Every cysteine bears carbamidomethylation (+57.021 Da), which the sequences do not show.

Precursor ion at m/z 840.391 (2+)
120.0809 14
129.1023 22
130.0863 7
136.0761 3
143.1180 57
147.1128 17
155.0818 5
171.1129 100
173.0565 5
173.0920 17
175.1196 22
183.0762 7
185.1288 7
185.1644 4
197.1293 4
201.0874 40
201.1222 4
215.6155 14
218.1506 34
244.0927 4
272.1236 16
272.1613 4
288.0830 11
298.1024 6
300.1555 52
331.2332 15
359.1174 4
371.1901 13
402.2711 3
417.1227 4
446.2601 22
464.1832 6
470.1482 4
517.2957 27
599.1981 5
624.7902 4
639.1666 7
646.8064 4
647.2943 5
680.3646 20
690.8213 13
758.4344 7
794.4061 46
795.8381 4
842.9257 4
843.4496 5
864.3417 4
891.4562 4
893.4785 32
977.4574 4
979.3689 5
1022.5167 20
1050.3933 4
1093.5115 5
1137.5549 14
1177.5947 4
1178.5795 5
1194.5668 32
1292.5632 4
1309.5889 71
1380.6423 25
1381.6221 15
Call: VAEADGDEVNYADIAK
How sure: 99%
Modifications: none
Formula: C71H110N18O29
Theoretical neutral mass: 1678.7686 Da
Share of listed intensity explained: 81%
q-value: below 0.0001
Neutral mass: 1678.767 Da
Labelled peaks: {"129.1023": "y(1)-H2O", "130.0863": "y(1)-NH3", "136.0761": "Y immonium", "143.1180": "a(2)", "147.1128": "y(1)", "171.1129": "b(2)", "173.0565": "int(DG)", "173.0920": "int(AE-CO)", "183.0762": "int(AE-H2O)", "185.1288": "int(IA)", "201.0874": "int(AE)", "201.1222": "y(2)-NH3", "218.1506": "y(2)", "244.0927": "int(ADG)", "272.1236": "int(AEA)", "272.1613": "a(3)", "288.0830": "int(DGD)", "300.1555": "b(3)", "331.2332": "y(3)", "359.1174": "int(ADGD)", "371.1901": "b(4)", "417.1227": "int(DGDE)", "446.2601": "y(4)", "517.2957": "y(5)", "680.3646": "y(6)", "690.8213": "y(13)^2", "794.4061": "y(7)", "893.4785": "y(8)", "1022.5167": "y(9)", "1137.5549": "y(10)", "1194.5668": "y(11)", "1292.5632": "y(12)-NH3", "1309.5889": "y(12)", "1380.6423": "y(13)"}

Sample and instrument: The origin of the sample is Frankia alni ACN14a. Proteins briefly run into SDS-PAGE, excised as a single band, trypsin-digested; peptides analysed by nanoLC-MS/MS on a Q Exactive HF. The sample: strain: ACN14a. Peptides were produced with trypsin as the protease.